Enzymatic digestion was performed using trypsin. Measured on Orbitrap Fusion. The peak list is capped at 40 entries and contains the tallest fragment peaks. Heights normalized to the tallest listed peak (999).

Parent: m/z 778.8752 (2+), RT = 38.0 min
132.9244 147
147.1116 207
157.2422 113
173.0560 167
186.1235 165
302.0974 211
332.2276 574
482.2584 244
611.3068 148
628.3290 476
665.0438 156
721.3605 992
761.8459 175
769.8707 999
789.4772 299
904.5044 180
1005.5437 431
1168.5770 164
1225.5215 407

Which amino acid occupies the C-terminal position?
K (lysine).

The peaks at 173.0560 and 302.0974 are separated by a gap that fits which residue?
Gap 129.0414: glutamate (E), residue mass 129.0426.

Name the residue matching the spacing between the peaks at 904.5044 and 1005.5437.
A residue mass of 101.0477, that of threonine (T), matches the observed gap of 101.0393.

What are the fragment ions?
m/z 147.1116: y1
m/z 173.0560: b2
m/z 186.1235: GK internal
m/z 302.0974: b3
m/z 332.2276: y3
m/z 628.3290: y11++
m/z 721.3605: y13++
m/z 769.8707: p-H2O++
m/z 789.4772: y7
m/z 904.5044: y8
m/z 1005.5437: y9
m/z 1225.5215: b11

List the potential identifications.
1. DGESYTDKTIN[+0.9840]GKK [confident]

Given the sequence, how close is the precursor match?
The error is -0.5 ppm, given a calculated m/z of 778.8756.